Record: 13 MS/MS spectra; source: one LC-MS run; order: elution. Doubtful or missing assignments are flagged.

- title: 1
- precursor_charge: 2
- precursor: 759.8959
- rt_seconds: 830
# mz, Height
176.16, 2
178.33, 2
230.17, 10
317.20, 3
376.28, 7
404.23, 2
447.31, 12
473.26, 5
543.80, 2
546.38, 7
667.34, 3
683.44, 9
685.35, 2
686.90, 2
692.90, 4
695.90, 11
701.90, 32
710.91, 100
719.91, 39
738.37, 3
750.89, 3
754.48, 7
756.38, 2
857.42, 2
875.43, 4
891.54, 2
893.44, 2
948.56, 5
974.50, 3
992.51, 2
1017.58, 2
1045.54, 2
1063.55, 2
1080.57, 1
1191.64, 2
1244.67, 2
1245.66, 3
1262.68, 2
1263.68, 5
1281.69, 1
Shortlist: {"(tmt)-SSS(ph)GHAHVAK(tmt)": 0.98}
Peak assignments: 230.17 -> cleaved tag, 317.20 -> b1, 376.28 -> y1, 404.23 -> b2, 447.31 -> y2, 473.26 -> b3-H3PO4, 546.38 -> y3, 667.34 -> b5-H3PO4, 683.44 -> y4, 710.91 -> precursor-H3PO4^2+, 738.37 -> b6-H3PO4, 750.89 -> precursor-H2O^2+, 754.48 -> y5, 875.43 -> b7-H3PO4, 891.54 -> y6, 948.56 -> y7, 974.50 -> b8-H3PO4, 1017.58 -> y8-H3PO4, 1045.54 -> b9-H3PO4

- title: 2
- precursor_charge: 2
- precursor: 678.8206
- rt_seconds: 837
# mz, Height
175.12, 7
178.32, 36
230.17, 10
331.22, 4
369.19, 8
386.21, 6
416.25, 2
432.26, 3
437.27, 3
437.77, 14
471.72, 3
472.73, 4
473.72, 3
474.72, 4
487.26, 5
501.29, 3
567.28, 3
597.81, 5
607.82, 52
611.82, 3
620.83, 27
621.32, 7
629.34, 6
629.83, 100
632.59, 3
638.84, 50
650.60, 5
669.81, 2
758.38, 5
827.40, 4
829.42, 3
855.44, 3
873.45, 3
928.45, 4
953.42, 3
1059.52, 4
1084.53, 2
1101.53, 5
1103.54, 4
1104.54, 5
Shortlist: {"(tmt)-TTS(ph)EAATPNR": 0.98}
Peak assignments: 175.12 -> y1, 230.17 -> cleaved tag, 331.22 -> b1, 369.19 -> y3-NH3, 386.21 -> y3, 432.26 -> b2, 487.26 -> y4, 501.29 -> b3-H3PO4, 629.34 -> y6, 629.83 -> precursor-H3PO4^2+, 669.81 -> precursor-H2O^2+, 758.38 -> y7, 827.40 -> y8-H3PO4, 873.45 -> b7-H3PO4, 928.45 -> y9-H3PO4, 953.42 -> b7-H2O

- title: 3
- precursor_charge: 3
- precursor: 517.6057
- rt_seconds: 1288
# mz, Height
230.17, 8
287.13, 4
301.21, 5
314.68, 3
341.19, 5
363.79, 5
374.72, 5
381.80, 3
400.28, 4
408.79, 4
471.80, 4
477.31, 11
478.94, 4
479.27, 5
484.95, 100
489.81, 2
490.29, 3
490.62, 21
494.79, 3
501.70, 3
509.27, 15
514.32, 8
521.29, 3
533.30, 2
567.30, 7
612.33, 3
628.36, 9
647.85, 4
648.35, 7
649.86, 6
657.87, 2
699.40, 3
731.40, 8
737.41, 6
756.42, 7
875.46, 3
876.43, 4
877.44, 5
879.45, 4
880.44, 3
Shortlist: {"(tmt)-AVNNAGISRPS(ph)R": 0.75, "(tmt)-AVNNAGIS(ph)RPSR": 0.25}
The doubt is over which residue is modified.
Peak assignments, assuming the first: 230.17 -> cleaved tag, 301.21 -> b1, 341.19 -> y3-H3PO4, 400.28 -> b2, 484.95 -> precursor-H3PO4^3+, 514.32 -> b3, 628.36 -> b4, 699.40 -> b5, 756.42 -> b6

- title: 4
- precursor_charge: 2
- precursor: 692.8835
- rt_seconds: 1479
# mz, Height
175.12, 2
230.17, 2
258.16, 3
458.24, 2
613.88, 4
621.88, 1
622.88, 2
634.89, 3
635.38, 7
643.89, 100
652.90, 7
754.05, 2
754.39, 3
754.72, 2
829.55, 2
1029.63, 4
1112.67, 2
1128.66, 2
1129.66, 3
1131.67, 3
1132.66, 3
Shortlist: {"(tmt)-LK(tmt)EAET(ph)R": 0.98}
Peak assignments: 175.12 -> y1, 230.17 -> cleaved tag, 258.16 -> y2-H3PO4, 458.24 -> y4-H3PO4, 643.89 -> precursor-H3PO4^2+, 829.55 -> b3, 1029.63 -> b5, 1112.67 -> b6-H3PO4

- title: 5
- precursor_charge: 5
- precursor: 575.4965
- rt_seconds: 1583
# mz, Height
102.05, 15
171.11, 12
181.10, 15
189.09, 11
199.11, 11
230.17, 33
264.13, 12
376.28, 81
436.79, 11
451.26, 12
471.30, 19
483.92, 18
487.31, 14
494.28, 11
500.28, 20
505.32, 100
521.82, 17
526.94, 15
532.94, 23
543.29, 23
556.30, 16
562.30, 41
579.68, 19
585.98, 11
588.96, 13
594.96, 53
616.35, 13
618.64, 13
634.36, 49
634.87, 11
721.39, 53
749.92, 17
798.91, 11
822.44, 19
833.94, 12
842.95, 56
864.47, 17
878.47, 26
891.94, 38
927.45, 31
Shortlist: {"(tmt)-RK(tmt)ES(ph)TPETEEGAPTTSEEK(tmt)": 0.80, "(tmt)-RK(tmt)EST(ph)PETEEGAPTTSEEK(tmt)": 0.20}
The doubt is over which residue is modified.
Peak assignments, assuming the first: 102.05 -> imm. E, 171.11 -> internal TP-CO, 181.10 -> internal TP-H2O, 189.09 -> internal TS, 199.11 -> internal TP, 230.17 -> cleaved tag, 376.28 -> y1, 436.79 -> b3^2+, 471.30 -> b4-H3PO4^2+, 487.31 -> y2-H2O, 505.32 -> y2, 521.82 -> b5-H3PO4^2+, 532.94 -> b9^3+, 562.30 -> b5-NH3^2+, 594.96 -> b11^3+, 616.35 -> y3-H2O, 618.64 -> b12^3+, 634.36 -> y3, 634.87 -> b7-H3PO4^2+, 721.39 -> y4, 749.92 -> b9-H3PO4^2+, 798.91 -> b9^2+, 822.44 -> y5, 842.95 -> b11-H3PO4^2+, 878.47 -> b12-H3PO4^2+, 891.94 -> b11^2+, 927.45 -> b12^2+

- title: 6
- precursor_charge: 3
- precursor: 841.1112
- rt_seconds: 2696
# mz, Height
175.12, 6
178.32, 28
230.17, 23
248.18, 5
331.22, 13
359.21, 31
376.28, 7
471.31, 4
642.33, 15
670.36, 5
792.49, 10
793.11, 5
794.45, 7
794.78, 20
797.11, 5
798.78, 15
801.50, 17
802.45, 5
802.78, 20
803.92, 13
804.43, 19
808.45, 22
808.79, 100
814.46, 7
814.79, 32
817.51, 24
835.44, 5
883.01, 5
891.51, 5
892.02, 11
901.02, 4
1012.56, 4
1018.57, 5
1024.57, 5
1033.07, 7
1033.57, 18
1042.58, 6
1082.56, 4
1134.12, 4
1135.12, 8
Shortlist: {"(tmt)-EPGEPPLFSRPST(ph)PK(tmt)TSR": 0.80, "(tmt)-EPGEPPLFSRPS(ph)TPK(tmt)TSR": 0.10, "anything else": 0.10}
The doubt is over which residue is modified.
Peak assignments, assuming the first: 175.12 -> y1, 230.17 -> cleaved tag, 331.22 -> a1, 359.21 -> b1, 642.33 -> b4, 670.36 -> b10^2+, 803.92 -> b13-H3PO4^2+, 804.43 -> b13-H3PO4^2+ 13C, 808.45 -> precursor-H3PO4^3+, 817.51 -> y5, 835.44 -> precursor-NH3^3+, 891.51 -> y14-H3PO4^2+, 1033.07 -> y17-H3PO4^2+, 1033.57 -> y17-H3PO4^2+ 13C

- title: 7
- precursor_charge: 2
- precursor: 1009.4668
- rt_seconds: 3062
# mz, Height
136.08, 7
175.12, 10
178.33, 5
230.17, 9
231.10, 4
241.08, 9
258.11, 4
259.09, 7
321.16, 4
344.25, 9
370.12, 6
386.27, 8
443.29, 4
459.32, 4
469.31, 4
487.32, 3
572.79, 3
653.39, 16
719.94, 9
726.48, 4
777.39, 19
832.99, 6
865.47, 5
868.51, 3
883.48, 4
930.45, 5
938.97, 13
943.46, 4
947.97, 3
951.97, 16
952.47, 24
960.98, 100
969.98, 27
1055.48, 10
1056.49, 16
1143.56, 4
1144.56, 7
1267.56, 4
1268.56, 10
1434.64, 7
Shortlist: {"(tmt)-RTPS(ph)PDYDLYYYR": 0.95}
Peak assignments: 136.08 -> imm. Y, 175.12 -> y1, 230.17 -> cleaved tag, 321.16 -> y2-NH3, 386.27 -> b1, 459.32 -> a2, 469.31 -> b2-H2O, 487.32 -> b2, 653.39 -> b4-H3PO4, 777.39 -> y5, 865.47 -> b6-H3PO4, 1055.48 -> y7, 1143.56 -> b8-H3PO4, 1267.56 -> y9

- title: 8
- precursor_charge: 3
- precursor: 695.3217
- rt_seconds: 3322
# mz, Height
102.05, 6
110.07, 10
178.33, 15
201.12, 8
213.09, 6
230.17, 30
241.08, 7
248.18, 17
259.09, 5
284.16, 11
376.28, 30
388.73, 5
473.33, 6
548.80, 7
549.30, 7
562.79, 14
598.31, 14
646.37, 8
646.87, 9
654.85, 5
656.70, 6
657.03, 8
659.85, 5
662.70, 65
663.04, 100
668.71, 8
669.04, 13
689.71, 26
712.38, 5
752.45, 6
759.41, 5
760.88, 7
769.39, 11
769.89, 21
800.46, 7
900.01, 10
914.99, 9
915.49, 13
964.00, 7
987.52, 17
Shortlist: {"(tmt)-AISEELDHALNDM(ox)TS(ph)I": 0.70, "(tmt)-AISEELDHALNDM(ox)T(ph)SI": 0.20}
The doubt is over which residue is modified.
Peak assignments, assuming the first: 102.05 -> imm. E, 110.07 -> imm. H, 201.12 -> y2-H3PO4, 230.17 -> cleaved tag, 473.33 -> a3, 562.79 -> b8^2+, 598.31 -> b9^2+, 654.85 -> b10^2+, 759.41 -> b5, 760.88 -> b12-NH3^2+, 769.39 -> b12^2+, 987.52 -> b7

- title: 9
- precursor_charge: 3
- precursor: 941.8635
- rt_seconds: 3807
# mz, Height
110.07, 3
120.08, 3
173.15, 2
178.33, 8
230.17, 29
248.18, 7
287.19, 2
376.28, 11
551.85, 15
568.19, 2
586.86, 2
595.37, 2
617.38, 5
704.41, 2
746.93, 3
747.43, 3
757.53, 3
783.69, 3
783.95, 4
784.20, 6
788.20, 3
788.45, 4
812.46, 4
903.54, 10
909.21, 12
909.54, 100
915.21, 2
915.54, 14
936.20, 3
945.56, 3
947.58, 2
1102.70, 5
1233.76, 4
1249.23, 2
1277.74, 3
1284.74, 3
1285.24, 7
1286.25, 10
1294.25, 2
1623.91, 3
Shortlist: {"(tmt)-GLK(tmt)LTFDSSFS(ph)PNTGK(tmt)K(tmt)": 0.70, "(tmt)-GLK(tmt)LTFDSS(ph)FSPNTGK(tmt)K(tmt)": 0.10, "(tmt)-GLK(tmt)LTFDS(ph)SFSPNTGK(tmt)K(tmt)": 0.10}
The doubt is over which residue is modified.
Peak assignments, assuming the first: 120.08 -> imm. F, 230.17 -> cleaved tag, 287.19 -> b1, 376.28 -> y1, 551.85 -> y6^2+, 617.38 -> b7^2+, 704.41 -> b9^2+, 746.93 -> y10-H3PO4^2+, 747.43 -> y10-H3PO4^2+ 13C, 757.53 -> b3, 812.46 -> b11-H3PO4^2+, 909.21 -> precursor-H3PO4^3+, 936.20 -> precursor-NH3^3+, 1102.70 -> y6, 1233.76 -> b7, 1623.91 -> b11-H3PO4

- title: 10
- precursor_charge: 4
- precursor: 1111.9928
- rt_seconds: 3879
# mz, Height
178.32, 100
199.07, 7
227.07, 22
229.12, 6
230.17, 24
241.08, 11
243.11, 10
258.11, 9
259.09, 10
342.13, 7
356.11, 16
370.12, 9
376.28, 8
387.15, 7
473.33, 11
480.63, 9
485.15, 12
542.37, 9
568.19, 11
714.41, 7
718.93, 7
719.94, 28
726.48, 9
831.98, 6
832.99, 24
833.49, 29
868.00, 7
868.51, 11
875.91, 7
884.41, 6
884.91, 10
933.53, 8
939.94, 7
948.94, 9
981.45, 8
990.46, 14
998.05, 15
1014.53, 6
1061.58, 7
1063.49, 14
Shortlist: {"(ac)-MS(ph)DEET(ph)EQVEEEAQEEEVQEEAPEPEEK(tmt)PRPK(tmt)": 0.90}
Peak assignments: 230.17 -> cleaved tag, 376.28 -> y1, 473.33 -> y2, 542.37 -> y5^2+, 719.94 -> y8^2+, 726.48 -> y4, 832.99 -> y10^2+, 833.49 -> y10^2+ 13C, 868.51 -> y11^2+, 1061.58 -> y14^2+

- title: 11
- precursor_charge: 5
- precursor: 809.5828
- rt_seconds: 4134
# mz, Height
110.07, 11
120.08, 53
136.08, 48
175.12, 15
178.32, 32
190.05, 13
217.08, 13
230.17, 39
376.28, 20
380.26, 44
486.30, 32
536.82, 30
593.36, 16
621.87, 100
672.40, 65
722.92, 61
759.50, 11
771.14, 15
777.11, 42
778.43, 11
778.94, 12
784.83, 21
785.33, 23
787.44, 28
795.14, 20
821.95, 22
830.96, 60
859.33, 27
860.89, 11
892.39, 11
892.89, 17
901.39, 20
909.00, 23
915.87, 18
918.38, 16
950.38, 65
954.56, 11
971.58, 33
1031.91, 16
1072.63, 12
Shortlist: {"(ac)-M(ox)EAAHS(ph)K(tmt)STEEC(mmts)LSYFGVSETTGLTPDQVK(tmt)R": 0.45, "(ac)-M(ox)EAAHSK(tmt)S(ph)TEEC(mmts)LSYFGVSETTGLTPDQVK(tmt)R": 0.35, "(ac)-M(ox)EAAHSK(tmt)ST(ph)EEC(mmts)LSYFGVSETTGLTPDQVK(tmt)R": 0.20}
The doubt is over which residue is modified.
Peak assignments, assuming the first: 110.07 -> imm. H, 120.08 -> imm. F, 136.08 -> imm. Y, 175.12 -> y1, 190.05 -> b1, 217.08 -> internal SE, 230.17 -> cleaved tag, 380.26 -> y4^2+, 486.30 -> y6^2+, 536.82 -> y7^2+, 593.36 -> y8^2+, 621.87 -> y9^2+, 672.40 -> y10^2+, 722.92 -> y11^2+, 759.50 -> y4, 778.43 -> y12-H2O^2+, 778.94 -> y12-H2O^2+ 13C, 784.83 -> b11^2+, 785.33 -> b11^2+ 13C, 787.44 -> y12^2+, 821.95 -> y13-H2O^2+, 830.96 -> y13^2+, 859.33 -> b12^2+, 909.00 -> y15^2+, 915.87 -> b13^2+, 950.38 -> b14-H2O^2+, 954.56 -> y6-NH3, 971.58 -> y6, 1031.91 -> b15-H2O^2+, 1072.63 -> y7

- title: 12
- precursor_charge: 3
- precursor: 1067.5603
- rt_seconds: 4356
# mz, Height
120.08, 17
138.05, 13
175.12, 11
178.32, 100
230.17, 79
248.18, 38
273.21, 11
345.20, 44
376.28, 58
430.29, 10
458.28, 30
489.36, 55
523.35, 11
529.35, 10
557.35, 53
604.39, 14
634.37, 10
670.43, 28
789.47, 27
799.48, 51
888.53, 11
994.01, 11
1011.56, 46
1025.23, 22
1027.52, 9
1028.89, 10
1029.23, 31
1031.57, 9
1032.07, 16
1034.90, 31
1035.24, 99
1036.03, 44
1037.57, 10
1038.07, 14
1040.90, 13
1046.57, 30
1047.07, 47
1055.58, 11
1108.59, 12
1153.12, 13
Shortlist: {"(tmt)-DLVIEPDVRPAFSSYS(ph)VQVGQDLK(tmt)": 0.35, "(tmt)-DLVIEPDVRPAFSS(ph)YSVQVGQDLK(tmt)": 0.25, "(tmt)-DLVIEPDVRPAFS(ph)SYSVQVGQDLK(tmt)": 0.25, "(tmt)-DLVIEPDVRPAFSSY(ph)SVQVGQDLK(tmt)": 0.05}
The doubt is over which residue is modified.
Peak assignments, assuming the first: 120.08 -> imm. F, 230.17 -> cleaved tag, 345.20 -> b1, 376.28 -> y1, 430.29 -> a2, 458.28 -> b2, 489.36 -> y2, 529.35 -> a3, 557.35 -> b3, 604.39 -> y3, 670.43 -> b4, 789.47 -> y5, 799.48 -> b5, 888.53 -> y6, 1011.56 -> b7, 1034.90 -> precursor-H3PO4^3+, 1035.24 -> precursor-H3PO4^3+ 13C, 1046.57 -> y17-H3PO4^2+, 1047.07 -> y17-H3PO4^2+ 13C

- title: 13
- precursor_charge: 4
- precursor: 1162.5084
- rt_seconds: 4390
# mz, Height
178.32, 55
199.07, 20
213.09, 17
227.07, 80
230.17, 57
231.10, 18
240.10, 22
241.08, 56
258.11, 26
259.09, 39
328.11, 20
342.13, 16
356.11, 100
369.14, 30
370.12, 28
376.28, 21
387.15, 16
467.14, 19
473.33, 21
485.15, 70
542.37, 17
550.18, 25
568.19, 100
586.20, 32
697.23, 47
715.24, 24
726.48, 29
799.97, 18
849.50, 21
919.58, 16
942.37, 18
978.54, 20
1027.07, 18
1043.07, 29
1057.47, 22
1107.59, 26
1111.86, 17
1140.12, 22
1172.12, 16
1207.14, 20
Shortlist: {"(ac)-S(ph)DEETEQVEEQYEEEEEAQEEEEVQEEEK(tmt)PRPK(tmt)": 0.99}
Peak assignments: 213.09 -> internal ET-H2O, 227.07 -> b2-H3PO4, 230.17 -> cleaved tag, 231.10 -> internal ET, 240.10 -> internal EQ-H2O, 241.08 -> internal EE-H2O, 258.11 -> internal EQ, 259.09 -> internal EE, 356.11 -> b3-H3PO4, 369.14 -> internal EEQ-H2O, 376.28 -> y1, 387.15 -> internal EEQ, 473.33 -> y2, 485.15 -> b4-H3PO4, 542.37 -> y5^2+, 586.20 -> b5-H3PO4, 715.24 -> b6-H3PO4, 726.48 -> y4, 799.97 -> y9^2+, 849.50 -> y10^2+, 942.37 -> b8-H3PO4, 978.54 -> y12^2+, 1043.07 -> y13^2+, 1107.59 -> y14^2+, 1207.14 -> y16^2+

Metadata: Sample from Mus musculus. Sample details: strain: C57BL/6J; material: quadriceps muscle; extract: TiO2 phosphopeptide enrichment (acetyl-lysine flow-through); sex: male; mixed groups: young, aged, aged + Corylin, pooled reference. Enzyme used for proteolysis: trypsin. Mass spectrometer used: Orbitrap Fusion Lumos.